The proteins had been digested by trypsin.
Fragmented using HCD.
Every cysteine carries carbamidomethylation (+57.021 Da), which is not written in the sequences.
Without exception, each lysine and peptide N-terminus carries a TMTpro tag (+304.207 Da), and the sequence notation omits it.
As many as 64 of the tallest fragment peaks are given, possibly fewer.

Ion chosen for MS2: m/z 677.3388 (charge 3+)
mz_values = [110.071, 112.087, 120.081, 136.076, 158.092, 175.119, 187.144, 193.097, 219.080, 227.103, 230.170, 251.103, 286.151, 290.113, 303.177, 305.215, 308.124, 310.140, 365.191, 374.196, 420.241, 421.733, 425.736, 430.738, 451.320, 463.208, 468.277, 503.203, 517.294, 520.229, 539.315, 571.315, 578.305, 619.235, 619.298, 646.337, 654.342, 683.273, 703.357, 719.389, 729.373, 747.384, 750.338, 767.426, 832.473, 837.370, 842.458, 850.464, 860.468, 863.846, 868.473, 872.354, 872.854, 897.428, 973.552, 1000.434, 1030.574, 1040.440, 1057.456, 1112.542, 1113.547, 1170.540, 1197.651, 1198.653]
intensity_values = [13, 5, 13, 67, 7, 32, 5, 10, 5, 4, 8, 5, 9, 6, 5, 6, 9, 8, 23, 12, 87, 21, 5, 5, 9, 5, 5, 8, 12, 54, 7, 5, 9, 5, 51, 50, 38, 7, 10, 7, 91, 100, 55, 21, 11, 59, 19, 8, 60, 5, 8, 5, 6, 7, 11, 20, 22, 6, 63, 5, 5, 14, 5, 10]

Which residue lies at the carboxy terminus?
R = arginine.

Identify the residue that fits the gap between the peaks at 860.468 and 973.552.
Gap of 113.084 observed, consistent with residue mass 113.084 for leucine or isoleucine (L/I).

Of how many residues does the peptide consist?
Residues: 15.

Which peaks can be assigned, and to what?
- y1 +R, 175.119
- y2 +Q, 303.177
- y3 +C, 463.208
- y4 +G, 520.229
- y5 +V, 619.298
- y6 +M, 750.338
- y7 +S, 837.370
- y8 +Y, 1000.434
- y9 +G, 1057.456
- y10 +L, 1170.540
- b1 +D, 420.241
- b2 +P, 517.294
- b3 +E, 646.337
- b4 +T, 747.384
- b5 +L, 860.468
- b6 +L, 973.552
- b7 +G, 1030.574
- y1-NH3, 158.092
- y2-NH3, 286.151
- y4-NH3, 503.203
- b4-H2O, 729.373
- b5-H2O, 842.458
- a4, 719.389
- a5, 832.473
- int(SM), 219.080
- int(PE), 227.103
- int(YS), 251.103
- int(GYS-H2O), 290.113
- int(GYS), 308.124
- immonium R-NH3, 112.087
- immonium Y, 136.076
- cleaved tag, 305.215

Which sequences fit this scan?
{"DPETLLGYSMVGCQR": "99%"}

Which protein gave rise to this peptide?
Fatty acid synthase (Fasn, P19096, Mus musculus), residues 123 to 137.